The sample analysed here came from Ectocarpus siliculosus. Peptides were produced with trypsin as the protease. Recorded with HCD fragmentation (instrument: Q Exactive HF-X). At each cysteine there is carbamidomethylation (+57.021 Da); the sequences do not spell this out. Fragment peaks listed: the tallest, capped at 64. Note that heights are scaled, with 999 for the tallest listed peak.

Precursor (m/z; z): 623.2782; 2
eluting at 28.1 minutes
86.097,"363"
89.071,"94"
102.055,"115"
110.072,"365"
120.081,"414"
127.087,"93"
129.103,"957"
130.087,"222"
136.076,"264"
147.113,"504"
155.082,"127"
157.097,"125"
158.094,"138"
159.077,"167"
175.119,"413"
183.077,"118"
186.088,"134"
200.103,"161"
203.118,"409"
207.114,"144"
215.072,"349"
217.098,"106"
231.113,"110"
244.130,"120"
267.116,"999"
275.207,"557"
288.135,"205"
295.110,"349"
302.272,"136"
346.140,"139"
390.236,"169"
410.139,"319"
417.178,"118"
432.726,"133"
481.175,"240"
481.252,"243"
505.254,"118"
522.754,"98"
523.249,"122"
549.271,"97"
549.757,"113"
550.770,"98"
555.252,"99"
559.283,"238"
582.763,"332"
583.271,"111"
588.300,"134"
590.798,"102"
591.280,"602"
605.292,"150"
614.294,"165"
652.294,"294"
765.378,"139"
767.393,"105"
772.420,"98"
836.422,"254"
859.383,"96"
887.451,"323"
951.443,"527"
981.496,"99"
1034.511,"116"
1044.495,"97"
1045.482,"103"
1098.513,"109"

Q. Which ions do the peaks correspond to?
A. y1 +K at 147.113, y2 +K at 275.207, y3 +D at 390.236, y4 +D at 505.254, y5 +M(ox) at 652.294, y6 +I at 765.378, y7 +A at 836.422, y8 +D at 951.443, y9 +F at 1098.513, y9 2+ at 549.757, b2 +M(ox)F at 295.110, b3 +D at 410.139, b4 +A at 481.175, y1-H2O at 129.103, y1-NH3 at 130.087, y5-CH4SO at 588.300, y7-CH4SO at 772.420, y8-CH4SO at 887.451, y9-CH4SO at 1034.511, b2-CH4SO at 231.113, b3-CH4SO at 346.140, b4-CH4SO at 417.178, a2 at 267.116, parent-CH4SO 2+ at 591.280, imm(L/I) at 86.097, imm(F) at 120.081

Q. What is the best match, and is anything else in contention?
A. M(ox)FDAIM(ox)DDKK
Confidence in the match: 99%
Could also be: none found

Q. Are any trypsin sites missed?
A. Missed cleavage count: 1; located after K9.